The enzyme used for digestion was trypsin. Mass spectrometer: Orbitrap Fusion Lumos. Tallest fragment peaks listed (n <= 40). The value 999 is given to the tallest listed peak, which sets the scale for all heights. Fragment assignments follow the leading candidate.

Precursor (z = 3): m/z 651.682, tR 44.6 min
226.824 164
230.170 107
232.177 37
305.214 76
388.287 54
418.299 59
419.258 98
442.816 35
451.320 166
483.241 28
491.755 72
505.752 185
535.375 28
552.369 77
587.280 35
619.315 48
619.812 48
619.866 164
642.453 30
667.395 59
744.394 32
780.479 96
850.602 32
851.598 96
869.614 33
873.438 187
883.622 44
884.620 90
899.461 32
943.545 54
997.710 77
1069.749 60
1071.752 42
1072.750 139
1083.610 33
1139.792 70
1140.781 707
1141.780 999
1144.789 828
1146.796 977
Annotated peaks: 451.320 is y1; 552.369 is y2; 667.395 is y3; 780.479 is y4; 943.545 is y5; 419.258 is b1; 744.394 is b4; 873.438 is b5; 505.752 is b6 2+; 587.280 is b7 2+; 305.214 is whole tag
Possible sequences: {"[TMTpro]-NPNNEHYLDTK[TMTpro]": "firm"}
Modified residues: a TMTpro tag on the N-terminus and a TMTpro tag on K11 | Formula: C73[13C]14H135N19[15N]4O27 | Calculated monoisotopic mass: 1952.0249 Da | Bonds covered: 8 of 10 | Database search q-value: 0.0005 | Residues the ladder does not order: P2-N4